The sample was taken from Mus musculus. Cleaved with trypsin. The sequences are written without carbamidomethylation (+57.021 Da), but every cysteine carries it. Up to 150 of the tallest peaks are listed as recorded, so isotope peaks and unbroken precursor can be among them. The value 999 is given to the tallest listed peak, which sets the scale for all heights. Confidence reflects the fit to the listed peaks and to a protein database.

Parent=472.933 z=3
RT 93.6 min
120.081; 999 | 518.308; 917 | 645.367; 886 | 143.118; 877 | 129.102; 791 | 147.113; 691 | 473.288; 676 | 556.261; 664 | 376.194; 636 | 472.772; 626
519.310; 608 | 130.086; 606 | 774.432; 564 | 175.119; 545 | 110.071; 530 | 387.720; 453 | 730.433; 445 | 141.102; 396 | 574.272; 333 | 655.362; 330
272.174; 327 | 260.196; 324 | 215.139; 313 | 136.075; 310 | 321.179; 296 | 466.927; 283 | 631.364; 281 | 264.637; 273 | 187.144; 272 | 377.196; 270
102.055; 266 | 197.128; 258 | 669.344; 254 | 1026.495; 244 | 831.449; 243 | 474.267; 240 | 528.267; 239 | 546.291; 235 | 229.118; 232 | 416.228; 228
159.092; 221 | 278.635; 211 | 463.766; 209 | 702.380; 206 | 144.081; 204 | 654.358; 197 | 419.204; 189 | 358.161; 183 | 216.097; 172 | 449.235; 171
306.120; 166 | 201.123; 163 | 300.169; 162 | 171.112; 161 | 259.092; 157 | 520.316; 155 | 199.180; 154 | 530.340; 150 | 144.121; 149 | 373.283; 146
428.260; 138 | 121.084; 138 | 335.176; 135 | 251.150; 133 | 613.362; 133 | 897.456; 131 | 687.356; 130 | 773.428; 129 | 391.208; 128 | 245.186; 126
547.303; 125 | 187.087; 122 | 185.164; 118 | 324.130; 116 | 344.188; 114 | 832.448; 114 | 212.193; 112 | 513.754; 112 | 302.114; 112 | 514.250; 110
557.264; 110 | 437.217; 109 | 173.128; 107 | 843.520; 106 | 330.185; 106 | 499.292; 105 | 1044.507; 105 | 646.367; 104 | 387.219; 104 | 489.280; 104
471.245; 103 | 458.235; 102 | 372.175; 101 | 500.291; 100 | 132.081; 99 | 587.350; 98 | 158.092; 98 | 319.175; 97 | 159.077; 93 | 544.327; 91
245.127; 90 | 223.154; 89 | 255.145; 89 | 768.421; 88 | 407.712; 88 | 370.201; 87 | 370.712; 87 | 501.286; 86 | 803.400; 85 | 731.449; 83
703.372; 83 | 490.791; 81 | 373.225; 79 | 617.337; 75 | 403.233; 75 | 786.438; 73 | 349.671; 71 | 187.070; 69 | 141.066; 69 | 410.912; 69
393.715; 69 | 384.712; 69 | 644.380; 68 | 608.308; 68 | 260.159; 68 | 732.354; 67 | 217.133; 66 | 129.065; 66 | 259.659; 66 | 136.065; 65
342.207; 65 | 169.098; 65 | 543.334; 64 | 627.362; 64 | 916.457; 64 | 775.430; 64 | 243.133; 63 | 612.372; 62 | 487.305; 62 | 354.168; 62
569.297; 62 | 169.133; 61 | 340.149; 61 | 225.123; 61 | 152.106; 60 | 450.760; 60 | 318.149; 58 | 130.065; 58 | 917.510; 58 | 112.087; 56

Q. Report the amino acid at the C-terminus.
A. K, that is, lysine.

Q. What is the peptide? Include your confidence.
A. EGHIHIVEELLK, very strong, 99%

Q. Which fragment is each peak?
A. 102.055 a1; 110.071 H immonium; 129.102 y1-H2O; 130.086 y1-NH3; 147.113 y1; 159.077 a2; 187.070 b2; 187.144 y3^2; 260.196 y2; 278.635 b5-H2O^2; 306.120 b3-H2O; 324.130 b3; 335.176 b6-H2O^2; 340.149 int(VEE-H2O); 354.168 int(EEL-H2O); 358.161 int(VEE); 372.175 int(EEL); 373.283 y3; 384.712 b7-H2O^2; 393.715 b7^2; 410.912 y10^3; 419.204 b4-H2O; 437.217 b4; 449.235 b8-H2O^2; 458.235 b8^2; 466.927 prec-H2O^3; 471.245 int(IVEE); 490.791 y8^2; 513.754 b9-H2O^2; 514.250 b9-H2O^2 iso1; 556.261 b5-H2O; 557.264 b5-H2O iso1; 574.272 b5; 631.364 y5; 644.380 y11^2; 669.344 b6-H2O; 687.356 b6; 730.433 y6; 768.421 b7-H2O; 843.520 y7; 897.456 b8-H2O; 1026.495 b9-H2O; 1044.507 b9
Probably co-isolated: AVSQLIADAGIGGSR (3+), giving 171.112 b2; 175.119 y1; 319.175 y3; 376.194 y4; 489.280 y5; 612.372 b6; 617.337 y7; 803.400 y9